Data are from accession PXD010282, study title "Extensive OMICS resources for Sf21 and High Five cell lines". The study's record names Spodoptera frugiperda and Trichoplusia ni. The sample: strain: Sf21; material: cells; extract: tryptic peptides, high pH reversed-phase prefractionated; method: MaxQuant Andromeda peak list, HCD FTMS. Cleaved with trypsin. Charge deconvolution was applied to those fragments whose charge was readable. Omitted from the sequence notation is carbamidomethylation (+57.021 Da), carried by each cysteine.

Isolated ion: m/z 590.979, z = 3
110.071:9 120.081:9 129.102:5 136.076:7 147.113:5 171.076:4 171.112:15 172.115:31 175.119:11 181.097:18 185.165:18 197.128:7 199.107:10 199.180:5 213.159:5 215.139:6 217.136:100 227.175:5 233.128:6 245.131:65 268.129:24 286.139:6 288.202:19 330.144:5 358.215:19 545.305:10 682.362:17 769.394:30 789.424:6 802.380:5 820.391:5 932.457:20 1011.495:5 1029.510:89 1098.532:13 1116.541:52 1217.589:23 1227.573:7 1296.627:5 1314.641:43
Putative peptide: MIIVPTSPYSHQELR
Confidence in the match: very high, 99%
Modified residues: none | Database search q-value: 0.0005 | Neutral mass: 1769.915 Da | Residues the ladder does not order: M1-I2, Q12-E13
Identified fragments:
ion	m/z
imm H	110.071
imm Y	136.076
int. PT-CO	171.112
y1	175.119
int. PT-H2O	181.097
int. IV-CO	185.165
int. VP	197.128
int. PT	199.107
int. II-CO	199.180
int. IV	213.159
a2	217.136
int. II	227.175
b2	245.131
int. PTS-H2O	268.129
int. PTS	286.139
y2	288.202
b3	358.215
y4	545.305
y5	682.362
y6	769.394
y7	932.457
y8-H2O	1011.495
y8	1029.510
y9-H2O	1098.532
y9	1116.541
y10	1217.589
y11-H2O	1296.627
y11	1314.641